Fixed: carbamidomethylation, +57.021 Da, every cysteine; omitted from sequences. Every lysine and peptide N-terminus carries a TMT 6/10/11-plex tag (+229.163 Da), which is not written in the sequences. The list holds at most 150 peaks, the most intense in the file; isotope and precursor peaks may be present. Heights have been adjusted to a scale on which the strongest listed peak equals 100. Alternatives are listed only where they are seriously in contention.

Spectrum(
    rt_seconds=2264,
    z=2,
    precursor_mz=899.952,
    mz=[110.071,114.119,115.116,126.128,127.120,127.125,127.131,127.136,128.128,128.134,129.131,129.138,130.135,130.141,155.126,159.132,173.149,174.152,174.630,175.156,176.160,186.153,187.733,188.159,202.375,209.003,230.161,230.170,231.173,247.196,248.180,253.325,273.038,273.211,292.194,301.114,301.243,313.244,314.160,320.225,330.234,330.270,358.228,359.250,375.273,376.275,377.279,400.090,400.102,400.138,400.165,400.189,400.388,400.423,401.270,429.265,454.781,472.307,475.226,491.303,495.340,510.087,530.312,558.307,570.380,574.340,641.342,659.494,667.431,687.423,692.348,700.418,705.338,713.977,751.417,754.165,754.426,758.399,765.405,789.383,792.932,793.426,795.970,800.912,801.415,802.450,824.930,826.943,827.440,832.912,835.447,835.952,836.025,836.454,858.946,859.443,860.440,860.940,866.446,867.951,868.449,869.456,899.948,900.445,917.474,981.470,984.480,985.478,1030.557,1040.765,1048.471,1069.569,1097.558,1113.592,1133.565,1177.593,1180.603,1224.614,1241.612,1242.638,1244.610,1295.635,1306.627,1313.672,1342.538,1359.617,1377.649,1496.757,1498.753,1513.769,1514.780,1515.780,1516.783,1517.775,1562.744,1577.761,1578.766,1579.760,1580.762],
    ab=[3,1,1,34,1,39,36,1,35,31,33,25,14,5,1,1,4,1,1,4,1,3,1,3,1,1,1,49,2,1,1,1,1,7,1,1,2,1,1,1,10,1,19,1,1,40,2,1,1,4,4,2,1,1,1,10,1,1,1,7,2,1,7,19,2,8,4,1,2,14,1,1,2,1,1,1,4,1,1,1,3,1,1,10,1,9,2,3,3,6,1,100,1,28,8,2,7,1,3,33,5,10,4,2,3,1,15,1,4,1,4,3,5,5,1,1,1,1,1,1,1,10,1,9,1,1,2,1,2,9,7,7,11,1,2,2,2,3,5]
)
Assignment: QAEM[+15.9949]LDDLM[+15.9949]DK
How sure: 0.99
PTMs: oxidation on M4 and oxidation on M9; Chemical formula: C69[13C]8H129N15[15N]2O27S2; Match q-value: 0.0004; Source protein: Adenylate kinase 2, mitochondrial (Ak2, P29410); Position in protein: 107-117; Species: Rattus norvegicus; Neutral mass: 1797.889 Da; Order not shown by the fragments: L8-M9
What each peak is: reporter 126.128, reporter 127.120, reporter 127.125, reporter 127.131, reporter 127.136, reporter 128.128, reporter 128.134, reporter 129.131, reporter 129.138, reporter 130.135, reporter 130.141, whole tag 230.170, whole tag isotope 231.173, a1 330.234, b1 358.228, y1-17 359.250, y1 376.275, y1 isotope 377.279, a2 401.270, b2 429.265, y2 491.303, a3 530.312, b3 558.307, y3-64 574.340, b4-64 641.342, y4-64 687.423, b4 705.338, y4 751.417, b5-64 754.426, y5-64 802.450, y5 866.446, precursor-64^2+ 867.951, precursor-64^2+ isotope 868.449, b6-64 869.456, precursor^2+ 899.948, precursor^2+ isotope 900.445, y6-64 917.474, y6 981.470, b7-64 984.480, b7-64 isotope 985.478, y7-64 1030.557, b7 1048.471, y8-64 1177.593

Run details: The sample was prepared from Rattus norvegicus. Digested with trypsin. Peptides were fragmented with HCD and the spectra were recorded on Q Exactive.